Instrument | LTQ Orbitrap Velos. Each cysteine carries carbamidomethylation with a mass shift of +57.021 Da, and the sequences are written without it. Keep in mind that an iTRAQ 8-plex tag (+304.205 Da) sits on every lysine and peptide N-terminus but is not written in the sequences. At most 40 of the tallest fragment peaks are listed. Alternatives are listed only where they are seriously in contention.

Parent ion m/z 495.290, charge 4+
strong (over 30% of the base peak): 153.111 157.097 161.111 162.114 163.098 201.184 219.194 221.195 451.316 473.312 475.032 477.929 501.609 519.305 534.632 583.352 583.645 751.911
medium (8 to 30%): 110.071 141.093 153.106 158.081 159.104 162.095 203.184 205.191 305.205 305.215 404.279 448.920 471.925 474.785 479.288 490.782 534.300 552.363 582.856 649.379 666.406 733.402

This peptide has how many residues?
9 residues in total.

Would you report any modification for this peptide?
Yes, the following: oxidation on M6.

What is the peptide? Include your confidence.
VDVDKM[Oxidation]NTK [0.99]

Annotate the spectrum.
cleaved tag (305.215); b1 (404.279); y1 (451.316); precursor-CH4SO++++ (479.288); precursor-H2O++++ (490.782); b2 (519.305); y2 (552.363); b5++ (583.352); y3-NH3 (649.379); y3 (666.406); b4 (733.402)